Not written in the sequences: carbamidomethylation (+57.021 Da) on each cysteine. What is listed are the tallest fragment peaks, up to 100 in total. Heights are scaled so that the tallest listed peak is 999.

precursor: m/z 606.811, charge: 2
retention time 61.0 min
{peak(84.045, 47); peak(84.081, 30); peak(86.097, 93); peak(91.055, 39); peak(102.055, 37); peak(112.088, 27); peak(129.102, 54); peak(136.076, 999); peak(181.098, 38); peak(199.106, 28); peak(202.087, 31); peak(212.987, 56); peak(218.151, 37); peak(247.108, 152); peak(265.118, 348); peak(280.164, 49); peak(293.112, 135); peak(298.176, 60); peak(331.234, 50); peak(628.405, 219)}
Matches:
1) EYYEPTVLAK [0.90]
Calculated mass: 1211.6074 Da; Order not fixed by the main ion series: E1-Y2, Y3-E4, P5-V7, A9-K10
Annotation: 136.076 = imm(Y), 265.118 = a2+, 628.405 = y6+, 293.112 = b2+, 86.097 = imm(L/I), 298.176 = PTV internal, 129.102 = y1-H2O+, 331.234 = y3+, 280.164 = PTV-H2O internal, 84.045 = imm(E-H2O), 181.098 = PT-H2O internal, 218.151 = y2+, 102.055 = a1+, 84.081 = imm(K-NH3), 199.106 = PT internal

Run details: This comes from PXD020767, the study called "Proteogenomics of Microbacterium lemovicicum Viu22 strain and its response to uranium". Sample species: Microbacterium sp. LEw-1055. The sample: strain: Viu22. The peptides result from digestion with trypsin. Spectra from Q Exactive HF.